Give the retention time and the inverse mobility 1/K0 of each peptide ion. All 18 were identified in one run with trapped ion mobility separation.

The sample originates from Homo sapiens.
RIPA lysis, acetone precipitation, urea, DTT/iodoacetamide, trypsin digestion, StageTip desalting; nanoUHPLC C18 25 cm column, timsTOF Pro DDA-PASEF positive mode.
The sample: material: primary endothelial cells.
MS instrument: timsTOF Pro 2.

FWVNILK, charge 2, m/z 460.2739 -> 1/K0 0.835, RT 49.1 min
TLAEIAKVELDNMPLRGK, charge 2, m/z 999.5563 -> 1/K0 1.231, RT 45.4 min
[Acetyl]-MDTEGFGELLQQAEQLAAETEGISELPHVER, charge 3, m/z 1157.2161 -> 1/K0 1.324, RT 64.1 min
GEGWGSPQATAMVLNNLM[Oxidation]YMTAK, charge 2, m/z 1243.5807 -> 1/K0 1.340, RT 58.7 min
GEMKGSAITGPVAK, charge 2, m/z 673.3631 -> 1/K0 0.952, RT 12.2 min
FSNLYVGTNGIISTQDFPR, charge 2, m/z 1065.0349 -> 1/K0 1.201, RT 50.7 min
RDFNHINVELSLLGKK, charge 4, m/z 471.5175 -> 1/K0 0.771, RT 34.1 min
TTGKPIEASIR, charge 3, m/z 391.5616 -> 1/K0 0.778, RT 10.9 min
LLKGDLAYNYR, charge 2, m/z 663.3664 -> 1/K0 0.989, RT 20.3 min
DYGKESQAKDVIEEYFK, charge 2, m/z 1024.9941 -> 1/K0 1.158, RT 37.6 min
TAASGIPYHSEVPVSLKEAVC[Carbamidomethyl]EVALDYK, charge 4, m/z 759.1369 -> 1/K0 1.004, RT 51.6 min
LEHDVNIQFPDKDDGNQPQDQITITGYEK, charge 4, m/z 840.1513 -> 1/K0 0.909, RT 36.4 min
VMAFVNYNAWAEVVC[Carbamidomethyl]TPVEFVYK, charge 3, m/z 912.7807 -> 1/K0 1.115, RT 54.6 min
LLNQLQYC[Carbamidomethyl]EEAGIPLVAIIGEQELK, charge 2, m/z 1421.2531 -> 1/K0 1.396, RT 61.8 min
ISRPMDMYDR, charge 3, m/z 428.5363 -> 1/K0 0.719, RT 15.0 min
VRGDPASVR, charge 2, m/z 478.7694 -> 1/K0 0.827, RT 6.6 min
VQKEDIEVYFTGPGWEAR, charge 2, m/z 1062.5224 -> 1/K0 1.189, RT 43.4 min
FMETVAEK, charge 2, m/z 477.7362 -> 1/K0 0.809, RT 14.2 min